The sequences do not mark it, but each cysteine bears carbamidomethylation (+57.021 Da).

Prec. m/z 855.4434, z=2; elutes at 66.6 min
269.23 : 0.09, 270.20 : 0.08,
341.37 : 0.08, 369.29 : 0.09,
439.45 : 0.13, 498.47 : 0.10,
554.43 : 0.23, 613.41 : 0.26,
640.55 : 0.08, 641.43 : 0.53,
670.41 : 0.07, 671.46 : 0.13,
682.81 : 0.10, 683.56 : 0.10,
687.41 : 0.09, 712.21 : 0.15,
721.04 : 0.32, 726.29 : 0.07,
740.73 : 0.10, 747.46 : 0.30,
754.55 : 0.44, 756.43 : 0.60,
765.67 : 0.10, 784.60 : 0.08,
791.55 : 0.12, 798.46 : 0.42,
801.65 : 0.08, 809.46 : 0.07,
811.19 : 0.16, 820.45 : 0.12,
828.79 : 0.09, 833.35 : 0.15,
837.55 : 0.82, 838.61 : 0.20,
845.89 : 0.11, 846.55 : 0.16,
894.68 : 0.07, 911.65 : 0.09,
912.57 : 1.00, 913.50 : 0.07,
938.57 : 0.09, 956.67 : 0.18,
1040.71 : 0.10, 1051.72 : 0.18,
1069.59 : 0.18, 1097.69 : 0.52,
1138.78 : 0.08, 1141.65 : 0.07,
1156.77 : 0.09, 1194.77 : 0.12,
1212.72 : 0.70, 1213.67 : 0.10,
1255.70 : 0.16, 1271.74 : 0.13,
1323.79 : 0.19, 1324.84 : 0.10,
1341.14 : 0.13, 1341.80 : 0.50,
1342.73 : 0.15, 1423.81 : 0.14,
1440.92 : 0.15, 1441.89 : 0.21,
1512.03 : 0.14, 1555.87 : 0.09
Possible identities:
1. VVAVEDGQGTLSDAVNK[+8.0142]: 99%
Modified residues: a heavy SILAC label on K17
Formula: C65[13C]6H120N18[15N]2O28
Intensity explained: 79%
Backbone bonds with an ion: 13 of 16
Protein: Tryptophan synthase beta chain (trpB, A6QGS4)
Species: Staphylococcus aureus
Residues the ladder does not order: G9-T10, A14-V15
Fragment matches:
269.23 : 0.09 [y2], 270.20 : 0.08 [?],
341.37 : 0.08 [a4], 369.29 : 0.09 [b4],
439.45 : 0.13 [y4], 498.47 : 0.10 [b5],
554.43 : 0.23 [y5], 613.41 : 0.26 [b6],
640.55 : 0.08 [?], 641.43 : 0.53 [y6],
670.41 : 0.07 [b7], 671.46 : 0.13 [y13++],
682.81 : 0.10 [?], 683.56 : 0.10 [?],
687.41 : 0.09 [?], 712.21 : 0.15 [?],
721.04 : 0.32 [y14++], 726.29 : 0.07 [?],
740.73 : 0.10 [?], 747.46 : 0.30 [y15-H2O++],
754.55 : 0.44 [y7], 756.43 : 0.60 [y15++],
765.67 : 0.10 [?], 784.60 : 0.08 [?],
791.55 : 0.12 [?], 798.46 : 0.42 [b8],
801.65 : 0.08 [?], 809.46 : 0.07 [?],
811.19 : 0.16 [?], 820.45 : 0.12 [?],
828.79 : 0.09 [?], 833.35 : 0.15 [?],
837.55 : 0.82 [b9-H2O], 838.61 : 0.20 [b9-H2O M+1],
845.89 : 0.11 [?], 846.55 : 0.16 [precursor-H2O++],
894.68 : 0.07 [y9-H2O], 911.65 : 0.09 [?],
912.57 : 1.00 [y9], 913.50 : 0.07 [y9 M+1],
938.57 : 0.09 [b10-H2O], 956.67 : 0.18 [b10],
1040.71 : 0.10 [y10], 1051.72 : 0.18 [b11-H2O],
1069.59 : 0.18 [b11], 1097.69 : 0.52 [y11],
1138.78 : 0.08 [b12-H2O], 1141.65 : 0.07 [?],
1156.77 : 0.09 [b12], 1194.77 : 0.12 [y12-H2O],
1212.72 : 0.70 [y12], 1213.67 : 0.10 [y12 M+1],
1255.70 : 0.16 [?], 1271.74 : 0.13 [b13],
1323.79 : 0.19 [y13-H2O], 1324.84 : 0.10 [y13-H2O M+1],
1341.14 : 0.13 [?], 1341.80 : 0.50 [y13],
1342.73 : 0.15 [?], 1423.81 : 0.14 [b15-H2O or y14-NH3],
1440.92 : 0.15 [y14], 1441.89 : 0.21 [b15],
1512.03 : 0.14 [?], 1555.87 : 0.09 [b16]

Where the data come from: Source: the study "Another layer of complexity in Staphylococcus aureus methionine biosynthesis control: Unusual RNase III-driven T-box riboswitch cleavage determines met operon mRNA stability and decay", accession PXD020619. Derived from Staphylococcus aureus subsp. aureus str. Newman. Proteins were cut into peptides with trypsin. Fragmentation technique: CID. Fragment tolerance: 0.5 m/z.